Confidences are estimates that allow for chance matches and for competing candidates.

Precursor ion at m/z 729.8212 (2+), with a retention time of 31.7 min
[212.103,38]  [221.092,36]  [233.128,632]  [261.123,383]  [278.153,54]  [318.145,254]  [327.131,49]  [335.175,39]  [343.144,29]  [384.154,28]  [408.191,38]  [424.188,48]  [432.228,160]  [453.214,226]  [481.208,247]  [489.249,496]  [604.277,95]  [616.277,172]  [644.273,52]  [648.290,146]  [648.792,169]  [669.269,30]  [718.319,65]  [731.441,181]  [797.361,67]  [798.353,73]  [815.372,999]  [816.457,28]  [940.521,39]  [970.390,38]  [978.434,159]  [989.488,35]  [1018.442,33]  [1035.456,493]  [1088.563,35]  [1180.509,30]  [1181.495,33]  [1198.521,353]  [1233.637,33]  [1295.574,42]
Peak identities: PN internal = 212.10 | YG internal = 221.09 | a2 = 233.13 | b2 = 261.12 | y2 = 278.15 | y3-NH3 = 318.15 | PND internal = 327.13 | y3 = 335.18 | GPGM internal = 343.14 | YGY internal = 384.15 | y8^2+ = 408.19 | b3 = 424.19 | y4 = 432.23 | a4 = 453.21 | b4 = 481.21 | y5 = 489.25 | y6 = 604.28 | a5 = 616.28 | b5 = 644.27 | y12^2+ = 648.29 | y12^2+ isotope = 648.79 | y7 = 718.32 | y8-H2O = 797.36 | y8-NH3 = 798.35 | y8 = 815.37 | b8 = 970.39 | y9 = 978.43 | y10 = 1035.46 | y11-H2O = 1180.51 | b11 = 1181.50 | y11 = 1198.52 | y12 = 1295.57
Possible peptides:
- YPYGYPNDGPGMK, 0.99
PTMs: none; Monoisotopic mass: 1457.6286 Da; Error: -0.5 ppm; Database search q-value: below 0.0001; Taxon: Chaetomium thermophilum; Order not shown by the fragments: M12-K13

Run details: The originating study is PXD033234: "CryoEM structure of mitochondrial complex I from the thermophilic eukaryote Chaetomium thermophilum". The sample comes from Thermochaetoides thermophila. Sample details: material: purified mitochondrial complex I. The digestion used trypsin. How were the spectra acquired? On Orbitrap Fusion Lumos, using HCD.